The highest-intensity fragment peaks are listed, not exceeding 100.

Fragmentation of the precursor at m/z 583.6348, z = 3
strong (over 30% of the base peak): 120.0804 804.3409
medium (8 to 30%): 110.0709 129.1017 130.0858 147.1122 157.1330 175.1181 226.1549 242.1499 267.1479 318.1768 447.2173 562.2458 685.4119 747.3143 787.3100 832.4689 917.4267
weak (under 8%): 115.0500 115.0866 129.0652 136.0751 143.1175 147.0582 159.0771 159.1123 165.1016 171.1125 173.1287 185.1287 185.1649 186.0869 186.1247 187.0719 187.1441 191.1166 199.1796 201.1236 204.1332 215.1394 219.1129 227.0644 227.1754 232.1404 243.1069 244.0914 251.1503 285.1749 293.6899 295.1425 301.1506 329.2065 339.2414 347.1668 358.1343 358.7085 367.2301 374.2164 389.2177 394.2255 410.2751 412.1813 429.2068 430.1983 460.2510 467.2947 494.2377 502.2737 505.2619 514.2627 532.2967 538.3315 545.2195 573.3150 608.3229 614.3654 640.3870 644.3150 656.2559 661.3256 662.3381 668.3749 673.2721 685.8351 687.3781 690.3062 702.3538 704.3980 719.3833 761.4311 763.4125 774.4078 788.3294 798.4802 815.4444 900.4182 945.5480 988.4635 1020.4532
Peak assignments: 147.1122: y1, 204.1332: y2, 318.1768: y3, 447.2173: y4, 562.2458: y5, 690.3062: y6, 747.3143: y7, 804.3409: y8, 917.4267: y9, 988.4635: y10, 226.1549: b2, 339.2414: b3, 467.2947: b4, 614.3654: b5, 761.4311: b6, 832.4689: b7, 945.5480: b8, 129.1017: y1-H2O, 130.0858: y1-NH3, 186.1247: y2-H2O, 301.1506: y3-NH3, 429.2068: y4-H2O, 430.1983: y4-NH3, 545.2195: y5-NH3, 673.2721: y6-NH3, 787.3100: y8-NH3, 900.4182: y9-NH3, 815.4444: b7-NH3, 115.0500: internal-GG, 143.1175: internal-LG-CO, 157.1330: internal-AL-CO, 171.1125: internal-LG, 185.1287: internal-AL, 186.0869: internal-GQ, 191.1166: internal-FA-CO, 219.1129: internal-FA, 242.1499: internal-LQ, 243.1069: internal-GGQ, 244.0914: internal-QD, 267.1479: internal-FF-CO, 295.1425: internal-FF, 358.1343: internal-GGQD, 389.2177: internal-LQF, 494.2377: internal-QFFA, 120.0804: immonium F
Peptide matches:
#1 PKLQFFALGGQDENGK, 99%
PTMs: none
Molecular formula: C79H121N21O24
Monoisotopic mass: 1747.8893 Da
Precursor mass error: -3.9 ppm
Backbone bonds with an ion: 14 of 15
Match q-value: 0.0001

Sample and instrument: The sample was digested using trypsin. Peptides were fragmented with HCD and the spectra were recorded on Orbitrap Exploris 480.